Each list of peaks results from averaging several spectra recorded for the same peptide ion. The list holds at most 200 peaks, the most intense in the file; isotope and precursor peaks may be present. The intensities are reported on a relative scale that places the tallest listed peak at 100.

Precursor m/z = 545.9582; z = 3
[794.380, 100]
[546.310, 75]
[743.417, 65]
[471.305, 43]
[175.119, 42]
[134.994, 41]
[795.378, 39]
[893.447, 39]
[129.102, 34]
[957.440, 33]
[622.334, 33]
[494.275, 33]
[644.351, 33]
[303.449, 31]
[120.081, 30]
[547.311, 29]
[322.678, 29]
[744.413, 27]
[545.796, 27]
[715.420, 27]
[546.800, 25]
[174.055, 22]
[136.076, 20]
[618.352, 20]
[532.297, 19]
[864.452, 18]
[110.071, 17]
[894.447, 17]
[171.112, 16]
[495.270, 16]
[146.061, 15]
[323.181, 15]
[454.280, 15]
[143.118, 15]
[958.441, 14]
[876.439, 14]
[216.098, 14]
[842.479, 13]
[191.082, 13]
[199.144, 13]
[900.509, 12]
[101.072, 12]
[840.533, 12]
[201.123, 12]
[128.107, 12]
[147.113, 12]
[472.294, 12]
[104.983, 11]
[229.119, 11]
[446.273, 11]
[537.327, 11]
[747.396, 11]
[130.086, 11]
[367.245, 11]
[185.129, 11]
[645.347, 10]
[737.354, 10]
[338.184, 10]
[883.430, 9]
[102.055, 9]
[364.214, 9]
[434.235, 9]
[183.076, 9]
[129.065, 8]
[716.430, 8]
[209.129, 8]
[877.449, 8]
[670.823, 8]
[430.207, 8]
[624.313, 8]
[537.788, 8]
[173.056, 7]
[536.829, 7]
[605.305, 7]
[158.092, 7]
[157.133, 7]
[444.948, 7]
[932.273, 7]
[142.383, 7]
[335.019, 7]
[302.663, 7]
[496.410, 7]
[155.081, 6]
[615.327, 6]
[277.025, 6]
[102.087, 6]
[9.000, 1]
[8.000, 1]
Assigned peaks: 175.119 y(1), 338.184 y(2), 494.275 y(4), 622.334 y(5), 737.354 y(6), 794.380 y(7), 893.447 y(8), 367.245 b(3), 454.280 b(4), 644.351 b(5), 322.678 b(5)++, 743.417 b(6), 842.479 b(7), 158.092 y(1)-NH3, 605.305 y(5)-NH3, 715.420 a(6), 101.072 Imm-Q, 136.076 Imm-Y, 323.181 b(5)++ isotope, 495.270 y(4) isotope, 645.347 b(5) isotope, 716.430 a(6) isotope, 744.413 b(6) isotope, 795.378 y(7) isotope, 894.447 y(8) isotope
Sequence: RPLSW(kyn)VVGDQGVYR - 0.99
Modified residues: oxidation to kynurenine on W5; Elemental formula: C73H114N22O21; From protein: NADH-quinone oxidoreductase subunit B (nuoB, P0AFC7); Protein positions: 181-194; Organism: Escherichia coli

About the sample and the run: The sample is from Escherichia coli. Fragmentation = HCD.